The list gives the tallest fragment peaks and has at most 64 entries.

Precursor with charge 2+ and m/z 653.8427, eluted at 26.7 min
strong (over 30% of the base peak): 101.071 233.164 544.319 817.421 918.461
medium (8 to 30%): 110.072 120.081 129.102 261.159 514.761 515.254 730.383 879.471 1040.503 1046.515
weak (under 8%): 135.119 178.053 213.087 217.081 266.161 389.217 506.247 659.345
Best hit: FLQTSADPSGRK (99%)
Error: +2.4 ppm; Cleavages seen: 6 of 11; Taxon: Amycolatopsis mediterranei; Observed mass: 1305.671 Da
Identified fragments: 101.071 is imm Q; 120.081 is imm F; 129.102 is y1-H2O; 213.087 is internal DP; 233.164 is a2; 261.159 is b2; 389.217 is b3; 514.761 is y10-H2O++; 515.254 is y10-NH3++; 544.319 is y5; 659.345 is y6; 730.383 is y7; 817.421 is y8; 918.461 is y9; 1046.515 is y10

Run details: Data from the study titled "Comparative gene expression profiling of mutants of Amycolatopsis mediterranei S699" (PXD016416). The sample originates from Amycolatopsis mediterranei S699. Recorded for this sample: material: cells. The protease used was trypsin. The peptides were measured on Q Exactive.